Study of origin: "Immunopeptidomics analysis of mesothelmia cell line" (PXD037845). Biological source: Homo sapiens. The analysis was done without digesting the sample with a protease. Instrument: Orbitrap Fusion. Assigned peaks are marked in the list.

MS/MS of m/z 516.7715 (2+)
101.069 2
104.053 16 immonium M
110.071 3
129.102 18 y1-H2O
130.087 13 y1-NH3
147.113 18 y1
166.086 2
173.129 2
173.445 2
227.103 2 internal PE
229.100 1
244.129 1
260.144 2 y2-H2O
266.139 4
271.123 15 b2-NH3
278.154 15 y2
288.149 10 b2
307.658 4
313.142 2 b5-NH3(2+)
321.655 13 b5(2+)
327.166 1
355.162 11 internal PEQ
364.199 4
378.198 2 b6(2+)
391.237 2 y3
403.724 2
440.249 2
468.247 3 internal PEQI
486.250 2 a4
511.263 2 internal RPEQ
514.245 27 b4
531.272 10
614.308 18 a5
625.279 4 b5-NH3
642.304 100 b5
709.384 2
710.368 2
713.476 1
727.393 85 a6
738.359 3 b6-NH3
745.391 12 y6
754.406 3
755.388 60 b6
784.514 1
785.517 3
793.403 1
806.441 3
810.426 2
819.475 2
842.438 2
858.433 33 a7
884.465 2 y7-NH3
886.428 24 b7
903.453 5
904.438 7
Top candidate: MRPEQIMK
Chance of being right: 99%
PTMs: none; Formula: C43H77N13O12S2; Theoretical neutral mass: 1031.5256 Da; Precursor error: +2.7 ppm; Cleavages seen: 5 of 7; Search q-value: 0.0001; Protein's organism: Homo sapiens; Measured neutral mass: 1031.528 Da; Residues whose order the peaks leave open: M1-R2, P3-E4